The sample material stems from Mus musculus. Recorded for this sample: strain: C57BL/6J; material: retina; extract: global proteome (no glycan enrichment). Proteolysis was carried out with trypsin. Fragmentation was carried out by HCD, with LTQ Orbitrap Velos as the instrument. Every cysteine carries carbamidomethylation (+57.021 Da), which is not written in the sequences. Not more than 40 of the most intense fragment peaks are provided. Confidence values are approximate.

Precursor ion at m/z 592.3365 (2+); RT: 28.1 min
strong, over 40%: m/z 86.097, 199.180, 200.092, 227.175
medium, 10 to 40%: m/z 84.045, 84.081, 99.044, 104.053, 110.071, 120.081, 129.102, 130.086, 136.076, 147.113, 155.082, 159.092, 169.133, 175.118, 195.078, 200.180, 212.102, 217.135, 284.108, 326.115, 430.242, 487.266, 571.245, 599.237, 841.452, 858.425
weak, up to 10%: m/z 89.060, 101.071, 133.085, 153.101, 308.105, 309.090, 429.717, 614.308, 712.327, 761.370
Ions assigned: 84.081 imm(K-NH3), 86.097 imm(L/I), 110.071 imm(H), 120.081 imm(F), 129.102 y1-H2O, 130.086 y1-NH3, 147.113 y1, 199.180 a2, 227.175 b2, 308.105 internal FC, 429.717 y7²⁺, 599.237 internal PFCGH, 614.308 y5, 712.327 internal PFCGHI, 761.370 y6, 858.425 y7
Putative peptide: LIVPFCGHIK
Confidence: confident
Also possible: none
Modified residues: only the fixed ones; Chemical formula: C56H90N14O12S; Theoretical neutral mass: 1182.6583 Da; Error: +0.1 ppm; Intensity explained: 57%; Bonds covered: 5 of 9; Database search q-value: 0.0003; From protein: Galectin-related protein (Lgalsl, Q8VED9); Observed mass: 1182.658 Da